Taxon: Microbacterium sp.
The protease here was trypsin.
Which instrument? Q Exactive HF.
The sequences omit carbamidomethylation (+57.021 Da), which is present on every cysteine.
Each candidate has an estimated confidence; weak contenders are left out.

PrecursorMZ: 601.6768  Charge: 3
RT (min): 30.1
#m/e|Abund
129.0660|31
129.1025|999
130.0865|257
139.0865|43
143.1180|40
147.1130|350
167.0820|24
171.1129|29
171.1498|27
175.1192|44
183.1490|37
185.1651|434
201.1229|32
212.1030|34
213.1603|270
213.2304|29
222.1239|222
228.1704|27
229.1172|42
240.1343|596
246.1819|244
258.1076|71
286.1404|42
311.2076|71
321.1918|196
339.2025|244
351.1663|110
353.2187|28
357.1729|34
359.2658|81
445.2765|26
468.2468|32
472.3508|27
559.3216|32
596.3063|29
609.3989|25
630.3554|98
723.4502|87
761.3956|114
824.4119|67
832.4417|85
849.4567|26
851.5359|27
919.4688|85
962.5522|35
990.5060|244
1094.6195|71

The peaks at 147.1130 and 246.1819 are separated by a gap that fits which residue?
The spacing comes out at 99.0689. That corresponds to valine (V), residue mass 99.0684.

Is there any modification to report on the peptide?
Yes. The peptide carries the following: cyclisation to pyroglutamate on the N-terminus.

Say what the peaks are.
* 129.0660 = internal-GA
* 129.1025 = y1-18
* 130.0865 = y1-17
* 147.1130 = y1
* 185.1651 = internal-LV-28
* 201.1229 = internal-VE-28
* 213.1603 = internal-LV
* 222.1239 = b2-18
* 228.1704 = y2-18
* 229.1172 = internal-VE
* 240.1343 = b2
* 246.1819 = y2
* 258.1076 = internal-EGA
* 286.1404 = internal-VEG
* 311.2076 = a3
* 321.1918 = b3-18
* 339.2025 = b3
* 359.2658 = y3
* 468.2468 = b4
* 472.3508 = y4
* 596.3063 = b6
* 609.3989 = y5
* 723.4502 = y6
* 824.4119 = b8
* 851.5359 = y7
* 1094.6195 = y9

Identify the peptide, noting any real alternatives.
[Gln->pyro-Glu]-QKVEGALDQKNHLLVK, probability 0.99

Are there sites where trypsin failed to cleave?
It contains 2, located after K2 and K10.

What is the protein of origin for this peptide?
Adenylosuccinate synthetase (purA, A0A4Y3QMJ3, Microbacterium testaceum), residues 169 to 184; it is shared, with other genes numbering 2.

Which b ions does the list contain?
b2, b3, b4, b6 and b8.

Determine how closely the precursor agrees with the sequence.
The m/z calculates to 601.6756, so the error is +2.0 ppm.